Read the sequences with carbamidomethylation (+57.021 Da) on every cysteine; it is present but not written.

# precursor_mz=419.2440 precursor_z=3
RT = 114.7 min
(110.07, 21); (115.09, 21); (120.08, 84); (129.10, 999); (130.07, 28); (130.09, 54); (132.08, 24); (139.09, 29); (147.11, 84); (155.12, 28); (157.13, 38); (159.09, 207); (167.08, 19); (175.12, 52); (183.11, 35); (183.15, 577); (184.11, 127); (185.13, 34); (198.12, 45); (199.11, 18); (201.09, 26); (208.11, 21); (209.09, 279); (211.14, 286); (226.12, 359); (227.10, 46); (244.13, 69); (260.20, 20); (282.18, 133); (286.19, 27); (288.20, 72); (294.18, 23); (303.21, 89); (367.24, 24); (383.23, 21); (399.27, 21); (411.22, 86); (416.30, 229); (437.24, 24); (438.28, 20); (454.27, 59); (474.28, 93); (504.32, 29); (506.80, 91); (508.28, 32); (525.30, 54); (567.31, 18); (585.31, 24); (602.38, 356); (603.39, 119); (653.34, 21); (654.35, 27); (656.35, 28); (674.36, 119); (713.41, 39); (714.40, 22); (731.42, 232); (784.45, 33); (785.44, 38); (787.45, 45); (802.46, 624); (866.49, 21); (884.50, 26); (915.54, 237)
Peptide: DKPLAEWLRK
Match confidence: confident, 99%
Lower-ranked matches: -
Mods: none
Molecular formula: C58H94N16O15
Error: +1.4 ppm
Bonds covered: 8 of 9
Organism: Homo sapiens
Neutral mass: 1254.710 Da
Residues the ladder does not order: D1-K2
Peaks accounted for: 129.10 = y1-H2O | 130.09 = y1-NH3 | 147.11 = y1 | 157.13 = internal-LA-CO | 159.09 = immonium W | 183.15 = internal-PL-CO | 185.13 = internal-LA | 201.09 = internal-AE | 211.14 = internal-PL | 226.12 = b2-H2O | 227.10 = b2-NH3 | 244.13 = b2 | 282.18 = internal-PLA | 286.19 = y2-NH3 | 303.21 = y2 | 399.27 = y3-NH3 | 411.22 = internal-PLAE | 416.30 = y3 | 437.24 = b4-NH3 | 454.27 = b4 | 506.80 = y8²⁺ | 508.28 = b5-NH3 | 525.30 = b5 | 585.31 = internal-EWLR | 602.38 = y4 | 654.35 = b6 | 713.41 = y5-H2O | 731.42 = y5 | 784.45 = y6-H2O | 802.46 = y6 | 915.54 = y7

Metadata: The analysed material came from Homo sapiens. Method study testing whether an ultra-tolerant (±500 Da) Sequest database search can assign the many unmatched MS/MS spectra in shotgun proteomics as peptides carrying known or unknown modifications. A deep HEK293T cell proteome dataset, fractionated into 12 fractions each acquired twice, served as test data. Sample details: strain: HEK293T; material: cells; method: Q Exactive, data-dependent MS/MS. Proteins were subjected to digestion with trypsin. Tandem mass spectra were obtained by HCD.